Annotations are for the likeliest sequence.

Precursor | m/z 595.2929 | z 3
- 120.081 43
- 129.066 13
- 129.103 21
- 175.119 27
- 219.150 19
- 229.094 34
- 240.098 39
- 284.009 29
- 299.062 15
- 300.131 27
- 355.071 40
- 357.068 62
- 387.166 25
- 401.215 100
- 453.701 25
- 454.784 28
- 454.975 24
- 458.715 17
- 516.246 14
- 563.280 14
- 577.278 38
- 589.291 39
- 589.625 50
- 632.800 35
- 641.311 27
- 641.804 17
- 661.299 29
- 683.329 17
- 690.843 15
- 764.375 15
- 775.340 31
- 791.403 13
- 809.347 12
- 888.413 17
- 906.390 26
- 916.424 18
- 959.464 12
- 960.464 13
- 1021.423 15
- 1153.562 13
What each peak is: 175.119 y1+; 401.215 y3+; 516.246 y4+; 791.403 y6+; 1153.562 y10+; 577.278 y10++; 641.311 y11++; 690.843 y12++; 764.375 y13++; 632.800 y11-NH3++; 240.098 b2-NH3+; 387.166 b3-NH3+; 683.329 b12-H2O++; 589.291 precursor-H2O+++; 589.625 precursor-NH3+++; 120.081 F immonium
Ranked matches:
* QQFVQSSSTFKDPER	99%
Elemental formula: C77H118N22O27; Calculated mass: 1782.8537 Da; Error: +1.8 ppm; Intensity explained: 48%; Bonds covered: 8 of 14; Protein match: Protocadherin-17 (PCDH17, O14917)

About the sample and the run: The origin of the sample is Homo sapiens. Peptides were generated by digestion with trypsin. Fragmentation used: HCD.